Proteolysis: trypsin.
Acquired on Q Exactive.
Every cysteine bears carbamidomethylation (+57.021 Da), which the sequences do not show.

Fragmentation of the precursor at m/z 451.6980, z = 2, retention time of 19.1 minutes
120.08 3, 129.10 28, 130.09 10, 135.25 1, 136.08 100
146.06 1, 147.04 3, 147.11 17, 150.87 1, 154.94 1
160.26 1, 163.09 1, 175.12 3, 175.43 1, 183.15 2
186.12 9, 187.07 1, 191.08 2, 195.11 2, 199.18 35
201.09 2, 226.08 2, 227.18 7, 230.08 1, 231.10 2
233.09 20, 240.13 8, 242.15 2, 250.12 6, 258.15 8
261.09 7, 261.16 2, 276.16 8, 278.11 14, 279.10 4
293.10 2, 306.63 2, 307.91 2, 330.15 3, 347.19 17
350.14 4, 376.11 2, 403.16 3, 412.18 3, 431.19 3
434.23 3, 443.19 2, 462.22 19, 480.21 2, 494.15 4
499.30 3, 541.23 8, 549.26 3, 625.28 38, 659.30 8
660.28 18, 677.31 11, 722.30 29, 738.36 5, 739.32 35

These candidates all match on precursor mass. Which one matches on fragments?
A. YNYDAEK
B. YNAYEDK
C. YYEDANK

Answer: A
How many b and y ions match? 7 for A, 4 for B and 3 for C.

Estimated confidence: 0.99
Ion assignments: 147.11 -> y1 +K, 276.16 -> y2 +E, 347.19 -> y3 +A, 462.22 -> y4 +D, 625.28 -> y5 +Y, 739.32 -> y6 +N, 278.11 -> b2 +YN, 129.10 -> y1-18, 130.09 -> y1-17, 258.15 -> y2-18, 722.30 -> y6-17, 261.09 -> b2-17, 250.12 -> a2, 443.19 -> precursor-17^2, 187.07 -> internal-DA, 201.09 -> internal-AE, 279.10 -> internal-YD, 350.14 -> internal-YDA, 136.08 -> Y immonium